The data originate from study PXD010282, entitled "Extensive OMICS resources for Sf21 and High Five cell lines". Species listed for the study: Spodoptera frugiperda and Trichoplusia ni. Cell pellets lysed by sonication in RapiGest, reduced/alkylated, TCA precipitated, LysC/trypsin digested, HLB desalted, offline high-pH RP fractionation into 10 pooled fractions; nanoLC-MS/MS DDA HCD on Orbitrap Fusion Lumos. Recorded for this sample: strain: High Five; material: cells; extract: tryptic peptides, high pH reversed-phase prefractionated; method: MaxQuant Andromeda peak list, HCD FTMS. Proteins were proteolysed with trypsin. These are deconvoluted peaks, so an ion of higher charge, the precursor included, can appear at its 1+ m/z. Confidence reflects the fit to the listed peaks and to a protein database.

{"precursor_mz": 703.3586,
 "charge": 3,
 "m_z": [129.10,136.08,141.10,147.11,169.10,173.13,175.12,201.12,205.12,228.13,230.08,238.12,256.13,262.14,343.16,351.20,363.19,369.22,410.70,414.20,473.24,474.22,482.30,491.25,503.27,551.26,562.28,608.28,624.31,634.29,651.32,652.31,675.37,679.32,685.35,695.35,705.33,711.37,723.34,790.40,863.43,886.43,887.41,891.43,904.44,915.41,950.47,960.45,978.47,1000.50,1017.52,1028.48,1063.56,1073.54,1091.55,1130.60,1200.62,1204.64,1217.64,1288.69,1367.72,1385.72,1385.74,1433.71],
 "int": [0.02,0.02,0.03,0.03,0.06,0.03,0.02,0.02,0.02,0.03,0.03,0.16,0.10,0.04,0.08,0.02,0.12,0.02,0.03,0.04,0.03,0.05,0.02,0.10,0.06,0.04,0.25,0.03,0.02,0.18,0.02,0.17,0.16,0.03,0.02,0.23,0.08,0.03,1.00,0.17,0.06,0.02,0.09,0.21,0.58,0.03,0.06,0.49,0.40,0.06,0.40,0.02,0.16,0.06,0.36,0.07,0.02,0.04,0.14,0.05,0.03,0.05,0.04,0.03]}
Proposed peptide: RSSGYTAPASLLNDIAQTDK - secure
Mods: none; Theoretical neutral mass: 2107.0546 Da; Observed mass: 2107.054 Da
Annotated peaks: 147.11 = y1, 262.14 = y2, 363.19 = y3, 491.25 = y4, 562.28 = y5, 675.37 = y6, 790.40 = y7, 904.44 = y8, 1017.52 = y9, 1130.60 = y10, 1217.64 = y11, 1288.69 = y12, 1385.72 = y13, 651.32 = y19³⁺, 551.26 = b5, 652.31 = b6, 723.34 = b7, 410.70 = b8²⁺, 891.43 = b9, 978.47 = b10, 1091.55 = b11, 1204.64 = b12, 1433.71 = b14, 129.10 = y1-H2O, 473.24 = y4-H2O, 474.22 = y4-NH3, 886.43 = y8-H2O, 887.41 = y8-NH3, 1000.50 = y9-NH3, 1200.62 = y11-NH3, 1367.72 = y13-H2O, 634.29 = b6-H2O, 705.33 = b7-H2O, 960.45 = b10-H2O, 1073.54 = b11-H2O, 624.31 = a6, 695.35 = a7, 863.43 = a9, 950.47 = a10, 1063.56 = a11, 141.10 = int(AP-CO), 169.10 = int(AP), 173.13 = int(SL-CO), 201.12 = int(SL), 228.13 = int(LN), 230.08 = int(ND), 238.12 = int(PAS-H2O), 256.13 = int(PAS), 343.16 = int(LND), 369.22 = int(PASL), 414.20 = int(NDIA), 482.30 = int(PASLL), 136.08 = imm Y